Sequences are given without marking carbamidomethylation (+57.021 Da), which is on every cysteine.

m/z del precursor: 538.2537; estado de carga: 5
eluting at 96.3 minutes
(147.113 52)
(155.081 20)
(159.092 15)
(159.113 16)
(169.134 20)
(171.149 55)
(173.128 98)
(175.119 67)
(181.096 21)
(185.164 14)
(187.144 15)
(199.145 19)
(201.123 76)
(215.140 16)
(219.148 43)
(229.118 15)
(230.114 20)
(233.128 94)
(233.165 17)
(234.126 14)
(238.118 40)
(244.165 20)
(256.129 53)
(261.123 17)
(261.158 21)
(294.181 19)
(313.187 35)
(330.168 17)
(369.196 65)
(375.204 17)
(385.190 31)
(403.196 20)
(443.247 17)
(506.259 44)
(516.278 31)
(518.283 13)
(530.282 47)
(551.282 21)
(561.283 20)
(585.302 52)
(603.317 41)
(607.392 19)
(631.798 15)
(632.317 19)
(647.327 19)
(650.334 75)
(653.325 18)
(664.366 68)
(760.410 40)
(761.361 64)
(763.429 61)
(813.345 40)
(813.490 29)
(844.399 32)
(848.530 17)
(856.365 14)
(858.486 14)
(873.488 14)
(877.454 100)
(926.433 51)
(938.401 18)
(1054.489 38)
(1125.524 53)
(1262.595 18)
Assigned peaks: 175.119 (y1 +R), 369.196 (y3 +GH), 506.259 (y4 +H), 653.325 (y5 +F), 813.345 (y6 +C), 926.433 (y7 +L), 1054.489 (y8 +Q), 1125.524 (y9 +A), 1262.595 (y10 +H), 631.798 (y10++), 856.365 (y14++), 201.123 (b2 +VT), 603.317 (b6), 585.302 (b6-H2O), 173.128 (a2), 238.118 (internal TPG-H2O), 256.129 (internal TPG), 313.187 (internal AQL), 403.196 (internal PGTF), 516.278 (internal PGTFI)
Assignment: VTPGTFIPYCSMAHAQLCFHGHR
How sure: 99%
Mods: only the fixed ones
Elemental formula: C119H175N35O31S3
Precursor error: -1.3 ppm
Explained intensity: 40%
Bond coverage: 12 of 22
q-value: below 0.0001
Species: Homo sapiens
Neutral mass: 2686.232 Da
Order not shown by the fragments: V1-T2, P3-F6, I7-Y9, C10-A13, G21-H22

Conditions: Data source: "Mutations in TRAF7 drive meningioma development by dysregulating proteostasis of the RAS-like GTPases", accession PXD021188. organism=Homo sapiens. The study asks how loss of the E3 ubiquitin ligase TRAF7, mutated in meningioma, rewires the proteome of primary meningeal cells. These shotgun proteome runs likely compare TRAF7 knockdown (shTRAF7) with GFP control knockdown (shGFP), in triplicate. Experimental condition: material: primary meningeal cells; extract: tryptic digest, total proteome. The digesting enzyme was trypsin. Instrument for these spectra: Q Exactive HF.